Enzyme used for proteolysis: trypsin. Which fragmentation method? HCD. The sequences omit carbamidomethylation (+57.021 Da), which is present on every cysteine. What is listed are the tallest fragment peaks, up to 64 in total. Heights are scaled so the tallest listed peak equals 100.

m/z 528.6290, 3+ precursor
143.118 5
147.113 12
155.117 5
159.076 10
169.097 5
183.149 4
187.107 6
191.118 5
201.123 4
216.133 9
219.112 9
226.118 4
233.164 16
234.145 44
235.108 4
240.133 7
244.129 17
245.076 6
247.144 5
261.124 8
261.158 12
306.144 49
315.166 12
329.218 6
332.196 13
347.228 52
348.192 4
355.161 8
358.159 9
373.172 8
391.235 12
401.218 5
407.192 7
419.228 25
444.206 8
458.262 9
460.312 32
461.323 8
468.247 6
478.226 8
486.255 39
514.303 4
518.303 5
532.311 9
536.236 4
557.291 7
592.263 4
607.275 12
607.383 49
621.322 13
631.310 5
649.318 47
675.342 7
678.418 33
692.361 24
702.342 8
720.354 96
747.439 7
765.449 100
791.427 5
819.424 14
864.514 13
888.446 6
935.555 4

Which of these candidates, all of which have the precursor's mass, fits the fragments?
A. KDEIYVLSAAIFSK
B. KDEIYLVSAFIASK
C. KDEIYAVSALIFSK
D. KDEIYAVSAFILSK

Best fit: D
The counts of b and y ions that match are 7 for A, 7 for B, 13 for C and 15 for D.

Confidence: 99%
What each peak is: 147.113 is y1, 234.145 is y2, 347.228 is y3, 460.312 is y4, 607.383 is y5, 678.418 is y6, 765.449 is y7, 864.514 is y8, 935.555 is y9, 244.129 is b2, 373.172 is b3, 486.255 is b4, 649.318 is b5, 720.354 is b6, 819.424 is b7, 329.218 is y3-H2O, 747.439 is y7-H2O, 226.118 is b2-H2O, 355.161 is b3-H2O, 468.247 is b4-H2O, 631.310 is b5-H2O, 702.342 is b6-H2O, 888.446 is b8-H2O, 216.133 is a2, 458.262 is a4, 621.322 is a5, 692.361 is a6, 791.427 is a7, 159.076 is SA internal, 169.097 is VS-H2O internal, 187.107 is VS internal, 191.118 is AF-CO internal, 201.123 is LS internal, 219.112 is AF internal, 233.164 is FI-CO internal, 235.108 is YA internal, 245.076 is DE internal, 261.158 is FI internal, 306.144 is SAF internal, 332.196 is AFI internal, 348.192 is IYA internal, 358.159 is DEI internal, 419.228 is SAFI internal